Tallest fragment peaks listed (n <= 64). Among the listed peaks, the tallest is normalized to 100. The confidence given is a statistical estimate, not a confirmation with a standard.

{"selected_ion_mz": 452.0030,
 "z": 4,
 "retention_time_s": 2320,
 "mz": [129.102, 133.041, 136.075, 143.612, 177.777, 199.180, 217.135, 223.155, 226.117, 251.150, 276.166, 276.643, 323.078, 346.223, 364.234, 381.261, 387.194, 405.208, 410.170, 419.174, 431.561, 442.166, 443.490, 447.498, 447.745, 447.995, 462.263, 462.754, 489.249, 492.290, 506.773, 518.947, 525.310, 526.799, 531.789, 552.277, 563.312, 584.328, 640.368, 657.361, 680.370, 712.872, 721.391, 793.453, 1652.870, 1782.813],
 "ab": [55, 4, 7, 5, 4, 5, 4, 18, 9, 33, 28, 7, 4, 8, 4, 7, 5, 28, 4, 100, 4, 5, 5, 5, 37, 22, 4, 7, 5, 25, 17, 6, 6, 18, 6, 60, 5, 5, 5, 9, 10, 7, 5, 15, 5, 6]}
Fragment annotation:
276.17,y2
405.21,y3
552.28,y4
276.64,y4²⁺
680.37,y5
793.45,y6
462.75,y7²⁺
526.80,y8²⁺
657.36,y10²⁺
721.39,y11²⁺
518.95,y12³⁺
251.15,b2
364.23,b3
492.29,b4
506.77,b8²⁺
563.31,b9²⁺
387.19,y3-H2O
712.87,y11-NH3²⁺
346.22,b3-H2O
223.16,a2
447.50,precursor-H2O⁴⁺
447.75,precursor-NH3⁴⁺
448.00,precursor-NH3⁴⁺ isotope
Best candidate: HLLQFNKMIKFETR
Conf.: toss-up, 50%
Lower-ranked matches: HLLQFNKMLKFETR (toss-up, 50%)
The I/L forms fit the peaks equally well.
Neutral mass: 1803.983 Da

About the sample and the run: Experimental condition: organism: Tityus metuendus; material: crude soluble venom; extract: multi-enzymatic limited digestion (trypsin, Glu-C, chymotrypsin); method: nanoLC-MS/MS, Q Exactive Plus, positive mode, DDA Top12. Fragmentation by HCD.